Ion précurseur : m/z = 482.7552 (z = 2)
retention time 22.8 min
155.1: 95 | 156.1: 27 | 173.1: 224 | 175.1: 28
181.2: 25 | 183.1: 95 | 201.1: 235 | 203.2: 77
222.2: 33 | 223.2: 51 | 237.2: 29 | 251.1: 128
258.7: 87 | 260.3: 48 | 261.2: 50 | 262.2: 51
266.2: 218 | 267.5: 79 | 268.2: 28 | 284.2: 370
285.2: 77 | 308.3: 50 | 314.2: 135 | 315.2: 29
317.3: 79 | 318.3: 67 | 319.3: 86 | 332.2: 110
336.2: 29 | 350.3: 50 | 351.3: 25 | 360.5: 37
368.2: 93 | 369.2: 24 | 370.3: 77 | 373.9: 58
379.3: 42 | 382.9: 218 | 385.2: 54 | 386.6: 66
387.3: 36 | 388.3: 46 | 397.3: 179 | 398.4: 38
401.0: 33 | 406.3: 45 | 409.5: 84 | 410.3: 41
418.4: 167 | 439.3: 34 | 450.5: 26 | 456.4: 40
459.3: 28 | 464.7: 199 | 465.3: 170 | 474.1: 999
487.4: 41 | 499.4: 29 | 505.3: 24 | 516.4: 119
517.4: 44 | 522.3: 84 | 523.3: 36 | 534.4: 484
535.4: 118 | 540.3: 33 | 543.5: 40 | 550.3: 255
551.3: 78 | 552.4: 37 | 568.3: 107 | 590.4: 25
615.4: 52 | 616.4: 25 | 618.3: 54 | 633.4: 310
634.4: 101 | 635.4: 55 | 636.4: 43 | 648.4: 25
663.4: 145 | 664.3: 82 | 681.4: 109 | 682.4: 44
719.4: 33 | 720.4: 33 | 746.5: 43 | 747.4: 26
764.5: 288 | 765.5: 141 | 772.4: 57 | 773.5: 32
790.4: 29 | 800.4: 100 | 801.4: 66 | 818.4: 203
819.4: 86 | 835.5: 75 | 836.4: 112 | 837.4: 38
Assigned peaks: a2 173.1, b2-H2O 183.1, b2 201.1, y2-H2O 266.2, y2 284.2, b3-H2O 314.2, b3 332.2, y3-H2O 379.3, y6 2+ 382.9, y3 397.3, y3 isotope 398.4, y7 2+ 418.4, precursor-H2O 2+ 474.1, y4 534.4, y4 isotope 535.4, b5-H2O 550.3, b5-H2O isotope 551.3, b5 568.3, y5 633.4, y5 isotope 634.4, b6-H2O 663.4, b6-H2O isotope 664.3, b6 681.4, b6 isotope 682.4, y6 764.5, y6 isotope 765.5, b7-H2O 800.4, b7-H2O isotope 801.4, b7 818.4, b7 isotope 819.4, y7 835.5
Likeliest peptide: EAMVHIHK
How sure: 99%
Could also be: none in contention
Mods: none
Chemical formula: C42H69N13O11S
Theoretical neutral mass: 963.4960 Da
Precursor mass error: -0.2 ppm
Share of listed intensity explained: 61%
Cleavages seen: 7 of 7
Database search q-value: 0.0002
Neutral mass: 963.496 Da

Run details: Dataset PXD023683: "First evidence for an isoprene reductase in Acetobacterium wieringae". Proteins were subjected to digestion with trypsin. Fragmentation by HCD; spectra measured on Orbitrap Fusion Lumos. The fragment scans are low resolution (about ±0.5 m/z).